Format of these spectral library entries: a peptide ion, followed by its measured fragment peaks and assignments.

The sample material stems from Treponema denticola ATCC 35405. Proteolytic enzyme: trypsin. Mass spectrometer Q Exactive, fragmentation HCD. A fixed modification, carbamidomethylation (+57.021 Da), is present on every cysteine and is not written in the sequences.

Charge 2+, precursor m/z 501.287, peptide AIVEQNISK
157.1339 <100%> a2
129.1025 <53%> y1-H2O
185.1287 <29%> b2
136.0758 <21%>
147.1131 <20%> y1
175.1192 <19%>
772.4320 <18%>
234.1451 <16%> y2
718.3745 <16%> y6
130.0864 <16%> y1-NH3
817.4420 <16%> y7
243.1094 <14%>
201.1236 <13%>
354.1403 <13%> internal EQN-H2O
471.2194 <12%> internal VEQN
258.1089 <11%>
240.0983 <10%>
230.1136 <10%>
461.2731 <10%> y4
372.1513 <10%> internal EQN
643.3909 <10%>
195.0763 <9%>
572.3057 <9%> y5-NH3
242.1506 <9%>
589.3326 <9%> y5
402.2462 <9%>
515.3303 <8%>
229.1176 <8%>
249.1600 <8%>
347.2298 <7%> y3
228.1344 <7%>
200.1393 <7%>
357.1758 <7%> internal VEQ
289.1620 <7%>
197.1288 <6%>
244.1657 <6%>
129.0661 <6%>
260.1968 <5%>
356.1929 <5%> internal QNI
120.0808 <5%>
185.1644 <5%>
571.3215 <5%> y5-H2O
200.1030 <5%>
173.1289 <5%>
183.0769 <5%>
700.3655 <5%> y6-H2O
272.1362 <5%>
353.1825 <4%>
212.1029 <4%>
485.3432 <4%>
226.0824 <4%>
584.3042 <4%>
187.0721 <4%>
225.0986 <4%>
237.1225 <4%>
241.0815 <4%>
759.4200 <4%>
158.0927 <4%>
215.1392 <4%>
883.4644 <4%>
626.3709 <4%>
216.1343 <4%> y2-H2O
242.1864 <4%>
439.2309 <4%>
Confidence in the match: 0.99

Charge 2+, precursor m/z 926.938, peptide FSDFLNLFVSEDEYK
120.0811 <100%> immonium F
350.1350 <35%> b3
129.1025 <22%> y1-H2O
136.0759 <21%> immonium Y
332.1259 <20%> b3-H2O
310.1770 <18%> y2
770.3212 <17%> y6
235.1077 <17%> b2
375.2032 <15%> internal FLN
147.1131 <13%> y1
228.1346 <13%> internal LN
159.0918 <12%>
1016.4600 <12%> y8
261.1602 <11%> internal FL
233.1650 <10%> internal FL-CO
554.2468 <10%> y4
869.3877 <9%> y7
421.2096 <9%> y3-H2O
245.0763 <9%> internal ED
469.2079 <9%>
217.0983 <8%> b2-H2O
461.1511 <8%> internal SEDE
207.1132 <8%> a2
130.0865 <8%> y1-NH3
263.1026 <7%> internal DF
175.1194 <6%>
200.1396 <6%> internal LN-CO
439.2192 <6%> y3
779.3689 <6%>
212.1035 <6%>
418.1990 <6%>
878.4334 <5%>
162.0917 <5%>
275.1749 <5%>
932.4833 <5%>
215.1391 <5%>
183.1493 <5%>
463.2202 <5%> internal SDFL
1045.5641 <5%>
683.2858 <5%> y5
376.1880 <5%> internal DFL
445.2090 <5%>
201.1237 <5%>
1243.5865 <5%> y10
247.1448 <4%> internal FV
560.2310 <4%>
219.1496 <4%> internal FV-CO
243.1330 <4%>
1129.5421 <4%> y9
197.1288 <4%>
551.2547 <4%>
707.2993 <4%> b6-NH3
341.2195 <4%> internal LNL
1201.6941 <4%>
183.1136 <4%>
211.1444 <4%>
358.1755 <3%>
330.1834 <3%>
199.1808 <3%>
130.0654 <3%>
229.1176 <3%>
303.1714 <3%>
260.1972 <3%>
185.1651 <3%>
Confidence in the match: 0.95

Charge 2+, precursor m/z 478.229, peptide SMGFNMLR
143.0817 <100%>
737.3773 <59%> y6
191.0851 <38%> a2
120.0810 <36%> immonium F
175.1192 <25%> y1
136.0759 <18%>
129.1025 <18%>
319.1402 <15%> internal GFN
533.2875 <14%> y4
147.1130 <12%>
219.0800 <10%> b2
177.1024 <9%> internal GF-CO
130.0865 <9%>
680.3561 <8%> y5
244.1657 <7%>
288.2031 <7%> y2
271.1766 <6%> y2-NH3
516.2612 <5%> y4-NH3
158.0926 <5%> y1-NH3
276.1019 <5%> b3
205.0971 <5%> internal GF
419.2437 <5%> y3
237.1232 <4%>
159.0922 <4%>
246.0909 <4%> internal NM
235.1215 <4%>
170.0606 <4%>
450.1802 <4%> internal MGFN
233.1649 <4%>
374.1839 <4%>
247.1443 <3%>
171.0766 <3%>
217.1366 <3%> internal ML-CO
402.2163 <3%> y3-NH3
578.3343 <3%>
130.0655 <3%>
720.3541 <3%> y6-NH3
262.1179 <3%> internal FN
258.1465 <3%>
518.2408 <3%>
183.1125 <3%>
173.1290 <2%>
132.0812 <2%>
183.1495 <2%>
197.1293 <2%>
246.1828 <2%>
166.0612 <2%>
260.1973 <2%>
201.1231 <2%>
218.0971 <2%> internal NM-CO
359.1745 <2%> internal NML
261.1600 <2%>
157.1343 <2%>
251.1503 <2%>
128.1071 <2%>
169.1338 <2%>
245.1306 <2%> internal ML
170.0925 <2%>
702.3391 <2%>
442.3017 <2%>
285.1350 <2%>
703.3305 <2%>
185.1289 <2%>
296.1969 <2%>
Confidence in the match: 0.99

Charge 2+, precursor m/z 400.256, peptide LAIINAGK
157.1339 <100%> a2
389.2146 <74%> y4
275.1715 <65%> y3
204.1344 <53%> y2
185.1287 <53%> b2
502.2994 <49%> y5
129.1024 <43%> y1-H2O
136.0759 <42%>
199.1807 <30%> internal II-CO
372.1885 <28%> y4-NH3
120.0811 <26%>
147.1132 <26%> y1
615.3839 <22%> y6
341.2184 <21%> internal IIN
175.1195 <20%>
228.1348 <20%> internal IN
130.0864 <19%> y1-NH3
186.0878 <19%> internal NA
227.1756 <18%> internal II
686.4199 <16%> y7
299.1728 <14%> internal INA
158.0927 <14%> internal NA-CO
186.1228 <13%> y2-H2O
173.1287 <12%>
226.1998 <12%>
243.1092 <11%> internal NAG
412.2560 <9%> internal AIIN
488.3040 <8%>
201.1236 <8%>
487.2995 <8%>
258.1450 <8%> y3-NH3
270.1086 <8%>
635.3716 <7%>
354.1780 <7%>
225.1966 <7%>
327.1664 <6%>
485.2732 <6%> y5-NH3
371.2051 <6%> y4-H2O
298.2131 <6%> b3
229.1311 <6%>
543.3244 <5%>
284.1472 <5%>
283.1443 <5%>
616.3788 <5%>
253.1918 <5%>
187.1076 <4%> y2-NH3
183.1133 <4%>
169.0970 <4%>
356.1937 <3%> internal INAG
214.1552 <3%>
257.1602 <3%> y3-H2O
628.4072 <3%>
359.2395 <3%>
226.1185 <3%>
276.1363 <2%>
257.1255 <2%>
598.3538 <2%> y6-NH3
328.1972 <2%>
314.2085 <2%>
126.0915 <2%>
483.2922 <2%>
470.2901 <2%>
240.1348 <2%>
171.1126 <2%>
Confidence in the match: 0.99